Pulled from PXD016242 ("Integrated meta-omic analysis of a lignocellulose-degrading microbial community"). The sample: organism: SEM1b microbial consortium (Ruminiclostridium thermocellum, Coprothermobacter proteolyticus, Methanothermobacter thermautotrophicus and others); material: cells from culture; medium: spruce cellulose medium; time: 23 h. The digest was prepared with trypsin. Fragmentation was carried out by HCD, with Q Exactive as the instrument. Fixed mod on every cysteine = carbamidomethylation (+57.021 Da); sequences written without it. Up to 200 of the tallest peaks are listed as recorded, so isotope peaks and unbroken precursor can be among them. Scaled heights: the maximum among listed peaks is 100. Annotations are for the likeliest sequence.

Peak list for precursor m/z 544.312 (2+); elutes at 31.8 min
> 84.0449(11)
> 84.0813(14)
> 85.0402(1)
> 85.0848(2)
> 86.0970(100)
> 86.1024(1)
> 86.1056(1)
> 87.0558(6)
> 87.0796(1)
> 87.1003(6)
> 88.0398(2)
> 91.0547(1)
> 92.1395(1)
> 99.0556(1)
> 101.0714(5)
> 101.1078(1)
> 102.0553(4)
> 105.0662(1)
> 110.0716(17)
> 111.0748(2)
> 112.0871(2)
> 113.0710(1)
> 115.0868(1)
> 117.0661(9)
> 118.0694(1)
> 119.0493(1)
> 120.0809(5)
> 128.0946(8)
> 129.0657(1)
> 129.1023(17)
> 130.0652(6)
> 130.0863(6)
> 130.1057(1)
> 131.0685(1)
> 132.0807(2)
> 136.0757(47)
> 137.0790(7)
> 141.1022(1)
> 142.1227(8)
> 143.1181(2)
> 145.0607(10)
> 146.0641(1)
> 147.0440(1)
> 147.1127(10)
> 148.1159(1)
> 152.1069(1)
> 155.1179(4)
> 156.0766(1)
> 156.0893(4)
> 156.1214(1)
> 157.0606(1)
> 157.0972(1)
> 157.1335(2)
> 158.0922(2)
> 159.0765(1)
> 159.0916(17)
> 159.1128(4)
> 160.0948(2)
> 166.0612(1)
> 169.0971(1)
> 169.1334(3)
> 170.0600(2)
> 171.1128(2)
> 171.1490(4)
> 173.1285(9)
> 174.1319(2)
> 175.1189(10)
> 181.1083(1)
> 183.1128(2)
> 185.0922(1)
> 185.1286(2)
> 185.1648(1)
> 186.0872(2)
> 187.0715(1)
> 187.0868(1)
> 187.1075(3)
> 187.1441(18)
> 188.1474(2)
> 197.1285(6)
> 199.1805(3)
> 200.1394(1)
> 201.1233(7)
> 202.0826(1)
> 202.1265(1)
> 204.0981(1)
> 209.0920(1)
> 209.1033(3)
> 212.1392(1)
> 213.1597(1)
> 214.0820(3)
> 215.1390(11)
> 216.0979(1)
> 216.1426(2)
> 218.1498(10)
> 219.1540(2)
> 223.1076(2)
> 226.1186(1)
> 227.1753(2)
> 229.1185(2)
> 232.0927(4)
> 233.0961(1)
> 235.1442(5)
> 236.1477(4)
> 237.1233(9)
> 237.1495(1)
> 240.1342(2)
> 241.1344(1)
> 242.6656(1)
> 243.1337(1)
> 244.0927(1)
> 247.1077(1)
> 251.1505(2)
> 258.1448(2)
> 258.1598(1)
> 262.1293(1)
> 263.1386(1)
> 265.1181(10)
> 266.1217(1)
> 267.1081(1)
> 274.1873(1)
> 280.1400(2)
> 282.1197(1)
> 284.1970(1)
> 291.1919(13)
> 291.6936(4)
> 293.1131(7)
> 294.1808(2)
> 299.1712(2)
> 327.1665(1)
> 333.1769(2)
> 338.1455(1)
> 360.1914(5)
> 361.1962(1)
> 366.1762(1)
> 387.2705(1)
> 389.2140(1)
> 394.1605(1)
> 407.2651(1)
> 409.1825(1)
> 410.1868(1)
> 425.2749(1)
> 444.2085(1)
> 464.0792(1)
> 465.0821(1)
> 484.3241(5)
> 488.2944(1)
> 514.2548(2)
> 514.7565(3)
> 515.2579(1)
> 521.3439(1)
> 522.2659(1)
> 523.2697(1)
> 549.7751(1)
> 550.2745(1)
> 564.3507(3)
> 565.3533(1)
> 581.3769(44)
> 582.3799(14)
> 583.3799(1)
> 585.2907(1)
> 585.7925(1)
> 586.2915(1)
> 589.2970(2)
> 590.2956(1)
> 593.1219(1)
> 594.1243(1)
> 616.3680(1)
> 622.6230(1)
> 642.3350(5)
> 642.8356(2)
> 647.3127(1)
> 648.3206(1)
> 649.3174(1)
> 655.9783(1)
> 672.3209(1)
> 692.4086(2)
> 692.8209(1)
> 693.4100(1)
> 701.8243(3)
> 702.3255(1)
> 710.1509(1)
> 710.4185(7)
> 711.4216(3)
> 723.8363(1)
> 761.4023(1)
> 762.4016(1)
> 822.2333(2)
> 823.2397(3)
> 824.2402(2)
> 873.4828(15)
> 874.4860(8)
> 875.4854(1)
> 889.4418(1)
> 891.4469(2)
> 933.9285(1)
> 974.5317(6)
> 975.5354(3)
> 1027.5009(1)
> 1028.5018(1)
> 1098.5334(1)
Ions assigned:
175.12	y1
387.27	y3
484.32	y4
242.67	y4++
581.38	y5
291.19	y5++
710.42	y6
873.48	y7
974.53	y8
215.14	b2
158.09	y1-NH3
564.35	y5-NH3
692.41	y6-H2O
197.13	b2-H2O
360.19	b3-H2O
187.14	a2
185.16	internal-VL-CO
213.16	internal-VL
237.12	internal-TY-CO
247.11	internal-TY-H2O
265.12	internal-TY
293.11	internal-YE
294.18	internal-PPV
394.16	internal-TYE
407.27	internal-PPVL
84.04	imm. E-H2O
86.10	imm. L/I
102.06	imm. E
112.09	imm. R-NH3
136.08	imm. Y
137.08	imm. Y M+1
188.15	a2 M+1
216.14	b2 M+1
266.12	internal-TY M+1
291.69	y5++ M+1
361.20	b3-H2O M+1
565.35	y5-NH3 M+1
582.38	y5 M+1
583.38	y5 M+2
693.41	y6-H2O M+1
711.42	y6 M+1
874.49	y7 M+1
875.49	y7 M+2
975.54	y8 M+1
Top hit: ITYEPPVLR (99%)
Mods: none | Elemental formula: C51H82N12O14 | Monoisotopic mass: 1086.6073 Da | Share of listed intensity explained: 51% | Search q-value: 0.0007 | From protein: Tyrosine phenol-lyase (Beta-tyrosinase) (COPRO5265_1547, B5Y6C5) | Organism: Coprothermobacter proteolyticus | Stretches of unproven order: V7-L8